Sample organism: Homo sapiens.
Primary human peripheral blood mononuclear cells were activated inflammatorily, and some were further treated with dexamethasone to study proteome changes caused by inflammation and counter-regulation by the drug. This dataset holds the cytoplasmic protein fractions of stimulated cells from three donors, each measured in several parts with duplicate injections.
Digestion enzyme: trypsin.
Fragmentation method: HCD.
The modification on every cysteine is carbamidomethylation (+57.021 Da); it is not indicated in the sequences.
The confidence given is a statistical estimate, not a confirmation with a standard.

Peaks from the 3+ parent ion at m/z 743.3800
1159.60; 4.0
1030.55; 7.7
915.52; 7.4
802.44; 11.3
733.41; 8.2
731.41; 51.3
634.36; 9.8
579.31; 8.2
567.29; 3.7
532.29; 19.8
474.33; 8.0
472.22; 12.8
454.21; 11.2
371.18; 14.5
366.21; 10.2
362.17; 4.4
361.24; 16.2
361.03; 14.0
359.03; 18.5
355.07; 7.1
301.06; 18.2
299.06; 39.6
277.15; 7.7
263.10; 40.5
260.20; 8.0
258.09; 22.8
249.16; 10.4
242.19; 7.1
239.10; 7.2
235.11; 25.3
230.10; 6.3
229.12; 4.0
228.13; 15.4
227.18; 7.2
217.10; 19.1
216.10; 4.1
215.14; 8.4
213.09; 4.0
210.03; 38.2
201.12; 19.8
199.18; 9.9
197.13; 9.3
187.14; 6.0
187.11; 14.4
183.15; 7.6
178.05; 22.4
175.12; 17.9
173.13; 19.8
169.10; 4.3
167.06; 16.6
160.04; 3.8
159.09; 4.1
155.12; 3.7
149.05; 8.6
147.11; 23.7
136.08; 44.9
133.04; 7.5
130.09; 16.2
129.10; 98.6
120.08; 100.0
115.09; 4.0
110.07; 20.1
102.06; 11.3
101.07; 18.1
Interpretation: FDVQSSLKYEDLAPCITLK picked at isotope +1, medium, 80%; alternatively FDVQ(+0.98)SSLKYEDLAPCITLK, very low, 10%
The 1 Da shift has two readings: isotope or deamidation.
Protein match: Tripeptidyl-peptidase 2 (TPP2, P29144)
Organism: Homo sapiens
Precursor neutral mass: 2227.118 Da (M+1 peak)
Fragment matches, assuming the first: 147.11 is y1 | 260.20 is y2 | 361.24 is y3 | 474.33 is y4 | 634.36 is y5 | 731.41 is y6 | 366.21 is y6++ | 802.44 is y7 | 915.52 is y8 | 1030.55 is y9 | 1159.60 is y10 | 263.10 is b2 | 362.17 is b3 | 129.10 is y1-H2O | 130.09 is y1-NH3 | 242.19 is y2-H2O | 472.22 is b4-H2O | 235.11 is a2 | 371.18 is PCI internal | 101.07 is imm Q | 102.06 is imm E | 120.08 is imm F | 133.04 is imm C(cam) | 136.08 is imm Y